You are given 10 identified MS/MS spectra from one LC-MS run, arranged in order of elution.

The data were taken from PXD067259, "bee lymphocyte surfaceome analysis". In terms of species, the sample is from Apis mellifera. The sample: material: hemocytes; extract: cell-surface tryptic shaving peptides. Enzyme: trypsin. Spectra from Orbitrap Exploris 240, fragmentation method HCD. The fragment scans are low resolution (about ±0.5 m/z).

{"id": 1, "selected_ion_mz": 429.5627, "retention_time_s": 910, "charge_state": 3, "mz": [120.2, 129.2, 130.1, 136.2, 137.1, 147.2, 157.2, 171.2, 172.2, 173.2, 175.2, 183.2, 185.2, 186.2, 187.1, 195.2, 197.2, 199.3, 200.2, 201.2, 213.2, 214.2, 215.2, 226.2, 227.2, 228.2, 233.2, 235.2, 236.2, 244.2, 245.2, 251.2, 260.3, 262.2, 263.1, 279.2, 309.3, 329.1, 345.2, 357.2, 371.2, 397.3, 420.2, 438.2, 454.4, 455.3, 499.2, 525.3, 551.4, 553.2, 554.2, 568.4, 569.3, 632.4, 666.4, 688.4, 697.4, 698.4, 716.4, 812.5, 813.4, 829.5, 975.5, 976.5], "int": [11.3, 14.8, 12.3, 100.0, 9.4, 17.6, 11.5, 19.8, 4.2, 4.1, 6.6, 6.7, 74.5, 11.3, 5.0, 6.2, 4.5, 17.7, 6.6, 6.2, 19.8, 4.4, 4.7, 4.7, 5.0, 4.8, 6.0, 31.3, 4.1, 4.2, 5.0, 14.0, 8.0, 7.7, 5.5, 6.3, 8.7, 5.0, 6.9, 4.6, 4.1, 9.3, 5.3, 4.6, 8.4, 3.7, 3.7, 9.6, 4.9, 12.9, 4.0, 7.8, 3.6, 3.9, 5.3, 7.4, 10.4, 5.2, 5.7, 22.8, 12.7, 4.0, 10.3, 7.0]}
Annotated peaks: 129.2 is y1-H2O+, 136.2 is imm Y, 147.2 is y1+, 185.2 is a2+, 195.2 is b2-H2O+, 199.3 is y3++, 213.2 is b2+, 260.3 is y2+, 397.3 is y3+, 454.4 is y4+, 551.4 is y5-NH3+, 568.4 is y5+, 569.3 is y5+ isotope, 697.4 is y6+, 698.4 is y6+ isotope, 812.5 is y7+, 813.4 is y7+ isotope, 975.5 is y8+, 976.5 is y8+ isotope
Putative peptide: LVVYDENGHLK
Est. probability: 99%
Calculated monoisotopic mass: 1285.6667 Da
Organism: Apis mellifera
Cleavage: one end was not made by the enzyme

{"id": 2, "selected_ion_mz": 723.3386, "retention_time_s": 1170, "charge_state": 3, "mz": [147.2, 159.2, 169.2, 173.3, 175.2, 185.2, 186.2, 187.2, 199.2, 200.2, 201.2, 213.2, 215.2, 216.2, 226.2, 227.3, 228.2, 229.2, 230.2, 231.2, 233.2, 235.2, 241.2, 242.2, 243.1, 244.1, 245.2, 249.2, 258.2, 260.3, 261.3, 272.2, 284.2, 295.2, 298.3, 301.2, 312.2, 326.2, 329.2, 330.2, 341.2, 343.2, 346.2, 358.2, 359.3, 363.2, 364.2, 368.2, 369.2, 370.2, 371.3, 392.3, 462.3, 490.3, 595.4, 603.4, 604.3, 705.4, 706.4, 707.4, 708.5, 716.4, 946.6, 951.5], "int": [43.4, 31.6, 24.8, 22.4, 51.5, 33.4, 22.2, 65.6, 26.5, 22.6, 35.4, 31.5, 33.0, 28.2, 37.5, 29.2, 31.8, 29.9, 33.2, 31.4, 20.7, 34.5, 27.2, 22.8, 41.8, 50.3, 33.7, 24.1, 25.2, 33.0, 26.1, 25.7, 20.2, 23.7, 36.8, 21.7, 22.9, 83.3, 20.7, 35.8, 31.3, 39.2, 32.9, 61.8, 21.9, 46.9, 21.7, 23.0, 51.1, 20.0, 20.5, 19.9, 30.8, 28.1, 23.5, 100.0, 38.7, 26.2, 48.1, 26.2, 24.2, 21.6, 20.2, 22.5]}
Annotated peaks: 173.3 is a2+, 175.2 is y1+, 201.2 is b2+, 272.2 is y2-NH3+, 298.3 is b5++, 312.2 is b3-H2O+, 329.2 is y3-NH3+, 330.2 is b3+, 346.2 is y3+, 595.4 is b5+, 603.4 is y6+, 604.3 is y6+ isotope, 716.4 is y7+, 951.5 is b8+
Putative peptide: SLEHQINEAEGENIGAEGNR selected as M+1
Est. probability: 98%
Calculated monoisotopic mass: 2165.9938 Da
Organism: Apis mellifera

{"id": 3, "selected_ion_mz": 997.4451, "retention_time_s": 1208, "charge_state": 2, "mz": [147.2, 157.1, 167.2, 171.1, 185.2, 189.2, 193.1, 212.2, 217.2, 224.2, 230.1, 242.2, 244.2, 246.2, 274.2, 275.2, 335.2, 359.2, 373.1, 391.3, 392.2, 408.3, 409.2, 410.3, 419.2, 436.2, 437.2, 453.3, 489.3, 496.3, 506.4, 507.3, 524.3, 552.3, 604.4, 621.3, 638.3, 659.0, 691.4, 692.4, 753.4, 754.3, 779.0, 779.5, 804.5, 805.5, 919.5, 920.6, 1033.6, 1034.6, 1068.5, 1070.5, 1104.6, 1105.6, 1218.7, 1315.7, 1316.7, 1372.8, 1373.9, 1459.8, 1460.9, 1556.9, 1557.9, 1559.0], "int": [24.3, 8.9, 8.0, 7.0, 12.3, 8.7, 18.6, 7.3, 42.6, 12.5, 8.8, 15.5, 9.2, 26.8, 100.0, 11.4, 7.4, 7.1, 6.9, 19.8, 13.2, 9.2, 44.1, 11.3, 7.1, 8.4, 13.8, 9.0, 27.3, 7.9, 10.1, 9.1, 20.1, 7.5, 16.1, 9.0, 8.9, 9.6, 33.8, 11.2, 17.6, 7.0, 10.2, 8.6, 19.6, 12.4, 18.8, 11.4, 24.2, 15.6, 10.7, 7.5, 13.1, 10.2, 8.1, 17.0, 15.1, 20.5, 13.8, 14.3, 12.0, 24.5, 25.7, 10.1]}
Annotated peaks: 147.2 is y1+, 189.2 is a2+, 217.2 is b2+, 246.2 is y2+ or a3+, 274.2 is b3+, 409.2 is a4+, 419.2 is b4-H2O+, 437.2 is b4+, 489.3 is y4+, 506.4 is a5+, 604.4 is y5+, 621.3 is b6+, 691.4 is y6+, 692.4 is y6+ isotope, 779.0 is y15++, 804.5 is y7+, 805.5 is y7+ isotope, 919.5 is y8+, 920.6 is y8+ isotope, 1033.6 is y9+, 1034.6 is y9+ isotope, 1104.6 is y10+, 1105.6 is y10+ isotope, 1218.7 is y11+, 1315.7 is y12+, 1316.7 is y12+ isotope, 1372.8 is y13+, 1373.9 is y13+ isotope, 1459.8 is y14+, 1460.9 is y14+ isotope, 1556.9 is y15+, 1557.9 is y15+ isotope
Putative peptide: TDGYPSGPNANDLSDNEVK selected as M+1
Est. probability: 99%
Calculated monoisotopic mass: 1991.8708 Da
Organism: Apis mellifera

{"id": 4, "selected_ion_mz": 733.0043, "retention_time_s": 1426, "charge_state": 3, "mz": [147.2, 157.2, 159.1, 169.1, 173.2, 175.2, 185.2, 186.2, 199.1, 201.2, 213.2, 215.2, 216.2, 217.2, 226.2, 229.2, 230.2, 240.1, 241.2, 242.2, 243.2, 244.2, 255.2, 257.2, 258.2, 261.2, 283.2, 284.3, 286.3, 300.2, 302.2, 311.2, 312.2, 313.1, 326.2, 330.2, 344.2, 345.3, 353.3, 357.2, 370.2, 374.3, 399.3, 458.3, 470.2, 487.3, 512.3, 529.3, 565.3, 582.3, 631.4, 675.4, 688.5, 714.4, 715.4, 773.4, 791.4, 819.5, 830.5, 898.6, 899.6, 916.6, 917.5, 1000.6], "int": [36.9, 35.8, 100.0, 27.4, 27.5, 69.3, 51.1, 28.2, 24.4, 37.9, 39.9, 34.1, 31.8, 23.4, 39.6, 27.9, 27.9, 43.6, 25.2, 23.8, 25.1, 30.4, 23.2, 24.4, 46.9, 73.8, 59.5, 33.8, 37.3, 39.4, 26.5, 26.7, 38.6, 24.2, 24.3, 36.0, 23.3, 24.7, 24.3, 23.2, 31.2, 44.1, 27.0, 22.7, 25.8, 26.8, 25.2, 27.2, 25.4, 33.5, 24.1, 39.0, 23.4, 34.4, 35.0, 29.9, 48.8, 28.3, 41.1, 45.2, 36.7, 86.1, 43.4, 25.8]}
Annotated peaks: 147.2 is y1+, 230.2 is a2+, 243.2 is y2-H2O+, 244.2 is y4++ or y2-NH3+, 258.2 is b2+, 261.2 is y2+, 345.3 is a3+, 374.3 is y3+, 487.3 is y4+, 675.4 is y6+, 773.4 is b7-H2O+, 791.4 is b7+
Putative peptide: EKDTDSDIQENDMSTIINK selected as M+1
Est. probability: 90%
Calculated monoisotopic mass: 2194.9900 Da
Organism: Apis mellifera

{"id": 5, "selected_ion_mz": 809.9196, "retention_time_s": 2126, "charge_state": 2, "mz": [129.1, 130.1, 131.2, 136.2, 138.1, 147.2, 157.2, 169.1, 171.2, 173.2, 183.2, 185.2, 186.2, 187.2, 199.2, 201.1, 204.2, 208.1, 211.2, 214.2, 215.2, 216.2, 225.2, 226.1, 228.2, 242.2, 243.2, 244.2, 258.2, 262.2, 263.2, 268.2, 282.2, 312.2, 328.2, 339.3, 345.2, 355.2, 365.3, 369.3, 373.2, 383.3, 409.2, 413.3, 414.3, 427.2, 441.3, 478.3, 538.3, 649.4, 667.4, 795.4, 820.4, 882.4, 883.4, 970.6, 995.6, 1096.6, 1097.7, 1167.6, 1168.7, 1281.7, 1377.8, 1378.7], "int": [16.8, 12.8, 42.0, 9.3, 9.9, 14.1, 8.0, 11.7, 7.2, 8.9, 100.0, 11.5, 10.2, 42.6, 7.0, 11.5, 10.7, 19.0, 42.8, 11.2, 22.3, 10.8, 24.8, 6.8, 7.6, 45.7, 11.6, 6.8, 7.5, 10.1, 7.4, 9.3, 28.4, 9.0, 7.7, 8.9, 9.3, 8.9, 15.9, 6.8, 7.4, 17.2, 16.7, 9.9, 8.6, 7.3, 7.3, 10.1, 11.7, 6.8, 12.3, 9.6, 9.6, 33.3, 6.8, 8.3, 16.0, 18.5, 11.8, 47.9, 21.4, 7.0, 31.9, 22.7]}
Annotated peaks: 129.1 is y1-H2O+, 147.2 is y1+, 214.2 is a2+, 225.2 is b2-NH3+, 242.2 is b2+, 262.2 is y2+, 339.3 is b3+, 409.2 is y3+, 538.3 is y4+, 649.4 is y5-H2O+, 667.4 is y5+, 795.4 is y6+, 882.4 is y7+, 883.4 is y7+ isotope, 995.6 is y8+, 1096.6 is y9+, 1097.7 is y9+ isotope, 1167.6 is y10+, 1168.7 is y10+ isotope, 1377.8 is y12+, 1378.7 is y12+ isotope
Putative peptide: LQPIATLSQEEFDK
Est. probability: 99%
Calculated monoisotopic mass: 1617.8250 Da
Organism: Apis mellifera
Cleavage: one end was not made by the enzyme

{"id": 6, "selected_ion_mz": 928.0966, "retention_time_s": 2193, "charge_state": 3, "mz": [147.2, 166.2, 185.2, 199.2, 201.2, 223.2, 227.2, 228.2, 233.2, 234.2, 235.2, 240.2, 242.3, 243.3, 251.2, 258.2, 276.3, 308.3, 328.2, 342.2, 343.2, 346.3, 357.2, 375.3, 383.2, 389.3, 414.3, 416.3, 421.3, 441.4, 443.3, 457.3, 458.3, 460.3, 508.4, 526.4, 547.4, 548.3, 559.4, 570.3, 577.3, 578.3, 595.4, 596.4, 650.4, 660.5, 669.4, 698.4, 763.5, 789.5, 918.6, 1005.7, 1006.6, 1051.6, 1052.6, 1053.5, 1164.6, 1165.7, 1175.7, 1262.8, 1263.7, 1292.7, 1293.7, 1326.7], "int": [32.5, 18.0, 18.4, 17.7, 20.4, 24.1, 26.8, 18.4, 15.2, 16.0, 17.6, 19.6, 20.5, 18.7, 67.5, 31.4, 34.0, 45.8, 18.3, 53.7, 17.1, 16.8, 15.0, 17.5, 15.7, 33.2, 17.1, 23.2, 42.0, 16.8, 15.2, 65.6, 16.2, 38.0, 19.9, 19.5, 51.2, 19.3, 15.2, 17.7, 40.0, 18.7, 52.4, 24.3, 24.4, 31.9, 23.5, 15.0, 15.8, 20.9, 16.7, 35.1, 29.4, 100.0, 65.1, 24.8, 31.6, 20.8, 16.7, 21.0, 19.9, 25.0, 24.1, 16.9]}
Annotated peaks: 147.2 is y1+, 223.2 is a2+, 233.2 is b2-H2O+, 251.2 is b2+, 276.3 is y2+, 308.3 is b3+, 389.3 is y3+, 421.3 is b4+, 443.3 is y4-NH3+, 460.3 is y4+, 508.4 is b5+, 526.4 is b10++, 547.4 is y5+, 548.3 is y5+ isotope, 595.4 is b6+, 596.4 is b6+ isotope, 660.5 is y6+, 789.5 is y7+, 918.6 is y8+, 1005.7 is y9+, 1051.6 is b10+, 1052.6 is b10+ isotope, 1164.6 is b11+, 1165.7 is b11+ isotope, 1292.7 is b12+, 1293.7 is b12+ isotope, 1326.7 is y12+
Putative peptide: IHGISSPEDDIQYSSM[+15.9949]SEELSALEK selected as M+1
Est. probability: 99%
Calculated monoisotopic mass: 2780.2698 Da
Organism: Apis mellifera

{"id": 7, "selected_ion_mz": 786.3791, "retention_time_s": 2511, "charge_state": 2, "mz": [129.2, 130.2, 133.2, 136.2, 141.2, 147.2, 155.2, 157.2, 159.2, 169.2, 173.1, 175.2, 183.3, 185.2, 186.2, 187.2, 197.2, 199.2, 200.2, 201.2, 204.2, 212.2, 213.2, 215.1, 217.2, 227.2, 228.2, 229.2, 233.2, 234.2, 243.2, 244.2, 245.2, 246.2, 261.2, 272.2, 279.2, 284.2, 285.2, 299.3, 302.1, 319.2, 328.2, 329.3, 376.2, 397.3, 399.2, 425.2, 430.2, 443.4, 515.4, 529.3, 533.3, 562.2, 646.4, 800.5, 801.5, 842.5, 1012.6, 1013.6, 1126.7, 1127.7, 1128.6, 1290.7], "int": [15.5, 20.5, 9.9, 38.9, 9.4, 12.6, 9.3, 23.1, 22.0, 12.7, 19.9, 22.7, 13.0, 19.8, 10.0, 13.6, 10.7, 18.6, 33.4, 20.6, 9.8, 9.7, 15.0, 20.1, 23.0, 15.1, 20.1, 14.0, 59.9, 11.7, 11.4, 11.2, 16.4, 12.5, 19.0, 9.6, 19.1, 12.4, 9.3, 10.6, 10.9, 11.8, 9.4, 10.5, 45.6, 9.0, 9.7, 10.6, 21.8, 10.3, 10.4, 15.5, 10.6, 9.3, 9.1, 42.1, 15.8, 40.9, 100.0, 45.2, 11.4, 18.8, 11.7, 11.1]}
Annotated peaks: 136.2 is imm Y, 157.2 is a2+ or y1-H2O+, 159.2 is imm W, 175.2 is y1+, 185.2 is b2+, 800.5 is y5+, 801.5 is y5+ isotope, 1012.6 is y7+, 1013.6 is y7+ isotope, 1127.7 is y8+, 1128.6 is y8+ isotope, 1290.7 is y9+
Putative peptide: LAPYDPDWYYIR
Est. probability: 99%
Calculated monoisotopic mass: 1570.7456 Da
Organism: Apis mellifera
Cleavage: one end was not made by the enzyme

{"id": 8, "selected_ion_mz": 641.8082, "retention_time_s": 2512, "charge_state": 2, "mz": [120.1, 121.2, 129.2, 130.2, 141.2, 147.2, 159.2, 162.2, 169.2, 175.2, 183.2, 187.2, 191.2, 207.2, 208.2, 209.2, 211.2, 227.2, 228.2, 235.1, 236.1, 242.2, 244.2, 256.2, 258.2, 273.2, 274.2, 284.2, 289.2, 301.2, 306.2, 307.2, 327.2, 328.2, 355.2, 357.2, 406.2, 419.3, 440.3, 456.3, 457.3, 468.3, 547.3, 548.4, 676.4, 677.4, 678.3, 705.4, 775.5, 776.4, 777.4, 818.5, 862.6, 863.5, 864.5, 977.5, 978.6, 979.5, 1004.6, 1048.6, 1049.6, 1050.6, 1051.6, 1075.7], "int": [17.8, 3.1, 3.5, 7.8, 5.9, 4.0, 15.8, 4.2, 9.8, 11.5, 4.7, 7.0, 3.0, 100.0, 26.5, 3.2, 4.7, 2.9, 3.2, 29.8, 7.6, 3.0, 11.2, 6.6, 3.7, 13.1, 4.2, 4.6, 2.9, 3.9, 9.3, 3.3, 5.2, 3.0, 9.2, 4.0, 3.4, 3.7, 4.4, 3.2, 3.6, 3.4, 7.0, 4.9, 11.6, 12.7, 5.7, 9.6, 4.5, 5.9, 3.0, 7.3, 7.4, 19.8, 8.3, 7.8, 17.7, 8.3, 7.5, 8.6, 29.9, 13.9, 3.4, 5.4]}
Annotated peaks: 120.1 is imm F, 175.2 is y1+, 207.2 is a2+, 235.1 is b2+, 306.2 is y2+ or b3+, 419.3 is y3+, 547.3 is y4+, 676.4 is y5+, 775.5 is y6+, 862.6 is y7+, 1048.6 is y9+
Putative peptide: SFADSVEQLMR
Est. probability: 99%
Calculated monoisotopic mass: 1281.6023 Da
Organism: Apis mellifera
Cleavage: one end was not made by the enzyme

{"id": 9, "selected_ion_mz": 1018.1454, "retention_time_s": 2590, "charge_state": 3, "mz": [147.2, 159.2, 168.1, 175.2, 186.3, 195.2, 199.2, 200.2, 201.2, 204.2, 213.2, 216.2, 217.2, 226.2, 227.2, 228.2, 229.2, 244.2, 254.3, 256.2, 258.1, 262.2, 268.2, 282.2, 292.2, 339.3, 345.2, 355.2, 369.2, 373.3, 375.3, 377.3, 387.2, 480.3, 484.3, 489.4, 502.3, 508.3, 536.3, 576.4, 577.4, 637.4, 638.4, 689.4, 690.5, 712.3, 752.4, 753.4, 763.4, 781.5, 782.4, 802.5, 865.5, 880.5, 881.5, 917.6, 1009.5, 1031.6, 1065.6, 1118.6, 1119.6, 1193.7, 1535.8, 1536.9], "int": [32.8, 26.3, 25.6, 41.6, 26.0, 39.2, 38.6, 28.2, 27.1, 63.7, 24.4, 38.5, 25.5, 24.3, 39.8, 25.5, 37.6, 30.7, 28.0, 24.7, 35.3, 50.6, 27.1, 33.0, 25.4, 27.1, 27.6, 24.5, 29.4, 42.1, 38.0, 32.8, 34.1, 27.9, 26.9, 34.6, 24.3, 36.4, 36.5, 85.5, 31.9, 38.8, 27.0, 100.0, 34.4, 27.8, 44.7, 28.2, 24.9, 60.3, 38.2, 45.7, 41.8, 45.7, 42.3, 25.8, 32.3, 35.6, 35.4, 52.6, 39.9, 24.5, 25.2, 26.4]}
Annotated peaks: 175.2 is y1+, 195.2 is b2+, 254.3 is a3+, 262.2 is y2+, 282.2 is b3+, 345.2 is y6++, 375.3 is y3+, 377.3 is b4-H2O+, 480.3 is a5+, 489.4 is y4+, 508.3 is b5+, 576.4 is y5+, 577.4 is y5+ isotope, 689.4 is y6+, 690.5 is y6+ isotope, 763.4 is b8-H2O+, 781.5 is b8+, 782.4 is b8+ isotope, 802.5 is y7+, 880.5 is b9+, 917.6 is y8+, 1009.5 is b10+, 1031.6 is y9+, 1118.6 is y10+, 1119.6 is y10+ isotope, 1535.8 is y14+, 1536.9 is y14+ isotope
Putative peptide: GHSLIDSAVESQYESSNESNDILSNISR selected as M+1
Est. probability: 99%
Calculated monoisotopic mass: 3050.4065 Da
Organism: Apis mellifera

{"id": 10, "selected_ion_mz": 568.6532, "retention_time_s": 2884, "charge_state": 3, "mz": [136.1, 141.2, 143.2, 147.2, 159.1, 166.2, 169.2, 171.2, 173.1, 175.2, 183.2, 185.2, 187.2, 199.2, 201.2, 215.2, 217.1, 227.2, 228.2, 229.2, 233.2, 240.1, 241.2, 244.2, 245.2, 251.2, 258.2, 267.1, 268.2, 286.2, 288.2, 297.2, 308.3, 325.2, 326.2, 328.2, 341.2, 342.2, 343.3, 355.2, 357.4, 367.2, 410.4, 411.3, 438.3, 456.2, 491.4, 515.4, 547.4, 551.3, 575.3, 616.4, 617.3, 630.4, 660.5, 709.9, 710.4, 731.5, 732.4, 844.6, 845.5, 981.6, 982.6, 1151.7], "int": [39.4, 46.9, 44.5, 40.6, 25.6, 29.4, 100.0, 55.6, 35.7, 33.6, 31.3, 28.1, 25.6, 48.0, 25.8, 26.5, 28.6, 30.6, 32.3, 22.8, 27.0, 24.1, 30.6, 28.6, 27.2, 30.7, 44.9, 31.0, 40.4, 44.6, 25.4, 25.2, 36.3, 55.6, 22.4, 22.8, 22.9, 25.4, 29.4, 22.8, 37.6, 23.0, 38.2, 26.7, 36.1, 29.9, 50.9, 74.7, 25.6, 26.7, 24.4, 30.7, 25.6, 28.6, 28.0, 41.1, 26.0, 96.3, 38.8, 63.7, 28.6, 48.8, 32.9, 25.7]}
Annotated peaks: 173.1 is b2+, 175.2 is y1+, 258.2 is a3+, 268.2 is b3-H2O+, 286.2 is b3+, 328.2 is y8+++, 491.4 is y8++, 515.4 is y4+, 630.4 is y5+, 709.9 is y13++, 731.5 is y6+, 732.4 is y6+ isotope, 844.6 is y7+, 845.5 is y7+ isotope, 981.6 is y8+, 982.6 is y8+ isotope, 1151.7 is y10+
Putative peptide: N[+0.9840]GLPAVGLHLTDLVQR
Est. probability: 90%
Calculated monoisotopic mass: 1702.9366 Da
Organism: Apis mellifera